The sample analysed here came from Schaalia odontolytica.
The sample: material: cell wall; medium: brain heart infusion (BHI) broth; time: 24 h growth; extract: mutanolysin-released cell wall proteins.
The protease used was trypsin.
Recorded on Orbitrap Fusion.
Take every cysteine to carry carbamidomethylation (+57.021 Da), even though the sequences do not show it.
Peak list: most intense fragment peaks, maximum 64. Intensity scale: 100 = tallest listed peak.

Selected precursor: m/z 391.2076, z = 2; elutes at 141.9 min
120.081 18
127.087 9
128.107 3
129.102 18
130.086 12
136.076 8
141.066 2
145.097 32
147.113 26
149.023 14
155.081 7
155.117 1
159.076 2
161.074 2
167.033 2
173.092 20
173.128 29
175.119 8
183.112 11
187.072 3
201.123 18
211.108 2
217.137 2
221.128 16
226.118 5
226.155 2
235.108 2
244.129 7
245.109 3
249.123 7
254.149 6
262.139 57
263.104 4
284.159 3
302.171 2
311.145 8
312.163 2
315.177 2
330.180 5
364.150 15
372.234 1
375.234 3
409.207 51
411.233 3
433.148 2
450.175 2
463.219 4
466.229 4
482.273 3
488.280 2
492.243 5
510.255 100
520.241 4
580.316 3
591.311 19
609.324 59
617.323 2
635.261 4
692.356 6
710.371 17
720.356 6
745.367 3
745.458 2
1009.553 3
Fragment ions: 120.08 Imm-F | 129.10 y1-H2O | 130.09 y1-NH3 | 145.10 a2 | 147.11 y1 | 155.08 b2-H2O | 173.09 b2 | 173.13 int. TV-CO | 183.11 int. TV-H2O | 201.12 int. TV | 221.13 int. TF-CO | 235.11 int. FD-CO | 244.13 y2-H2O | 249.12 int. TF | 254.15 b3-H2O | 262.14 y2 | 263.10 int. FD | 284.16 int. TVT-H2O | 302.17 int. TVT | 364.15 int. TFD | 409.21 y3 | 463.22 int. VTFD | 492.24 y4-H2O | 510.26 y4 | 591.31 y5-H2O | 609.32 y5 | 692.36 y6-H2O | 710.37 y6
First choice: ATVTFDK - firm
Molecular formula: C35H56N8O12
Calculated monoisotopic mass: 780.4018 Da
Matched intensity: 81%
Observed mass: 780.401 Da
Stretches of unproven order: none